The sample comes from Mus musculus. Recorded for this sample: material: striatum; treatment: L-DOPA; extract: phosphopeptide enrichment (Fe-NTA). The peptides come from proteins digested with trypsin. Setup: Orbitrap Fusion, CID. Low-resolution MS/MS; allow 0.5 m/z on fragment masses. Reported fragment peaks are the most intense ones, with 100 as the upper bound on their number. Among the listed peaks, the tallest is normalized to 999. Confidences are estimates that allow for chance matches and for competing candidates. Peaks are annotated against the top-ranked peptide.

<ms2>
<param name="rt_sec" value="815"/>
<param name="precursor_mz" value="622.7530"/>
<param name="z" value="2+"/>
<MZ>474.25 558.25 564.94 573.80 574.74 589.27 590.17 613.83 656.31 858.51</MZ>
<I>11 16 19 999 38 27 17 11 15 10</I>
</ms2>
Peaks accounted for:
- b3+ +[TMT6plex]-EDD, 589.27
- y6-H3PO4+, 558.25
- b6-H3PO4+, 858.51
- prec-H3PO4++, 573.80
Potential peptides:
  [TMT6plex]-EDDAES[Phospho]GGR (confidence 90%)
Elemental formula: C42[13C]4H75N13[15N]O24P | Calculated mass: 1243.4921 Da | Intensity explained: 90% | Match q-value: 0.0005 | From protein: Band 4.1-like protein 1 (Epb41l1, Q9Z2H5) | Residues: 456-464 | Observed mass: 1243.491 Da | Order not shown by the fragments: E1-D3, A4-R9